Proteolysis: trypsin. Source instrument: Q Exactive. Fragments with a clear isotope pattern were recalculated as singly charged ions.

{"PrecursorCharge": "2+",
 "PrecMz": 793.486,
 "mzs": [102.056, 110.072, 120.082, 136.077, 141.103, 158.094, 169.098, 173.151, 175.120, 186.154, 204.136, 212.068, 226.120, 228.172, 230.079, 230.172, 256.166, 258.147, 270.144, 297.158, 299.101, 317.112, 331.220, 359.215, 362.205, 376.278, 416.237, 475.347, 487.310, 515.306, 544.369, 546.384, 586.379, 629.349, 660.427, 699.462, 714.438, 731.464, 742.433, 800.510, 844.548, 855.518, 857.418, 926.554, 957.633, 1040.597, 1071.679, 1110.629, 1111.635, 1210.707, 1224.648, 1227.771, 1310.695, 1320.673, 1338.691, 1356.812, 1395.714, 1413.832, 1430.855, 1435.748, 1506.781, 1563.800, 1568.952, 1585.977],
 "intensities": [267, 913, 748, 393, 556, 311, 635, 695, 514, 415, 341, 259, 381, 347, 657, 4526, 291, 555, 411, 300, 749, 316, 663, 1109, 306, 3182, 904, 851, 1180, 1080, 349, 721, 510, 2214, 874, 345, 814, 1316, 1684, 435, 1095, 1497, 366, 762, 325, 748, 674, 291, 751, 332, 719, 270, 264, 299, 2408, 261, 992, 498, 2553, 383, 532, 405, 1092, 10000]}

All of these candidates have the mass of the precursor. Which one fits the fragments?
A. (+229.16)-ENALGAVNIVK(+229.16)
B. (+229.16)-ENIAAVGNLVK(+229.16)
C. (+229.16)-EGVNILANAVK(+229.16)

Candidate C: (+229.16)-EGVNILANAVK(+229.16).

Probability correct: 0.99
Explained peaks:
  376.278 y1
  475.347 y2
  546.384 y3
  660.427 y4
  731.464 y5
  844.548 y6
  957.633 y7
  1071.679 y8
  1227.771 y10
  359.215 b1
  416.237 b2
  515.306 b3
  629.349 b4
  742.433 b5
  855.518 b6
  926.554 b7
  1040.597 b8
  1111.635 b9
  1210.707 b10
  714.438 y5-17
  331.220 a1
  487.310 a3
  1585.977 prec
  102.056 imm E
  230.172 whole tag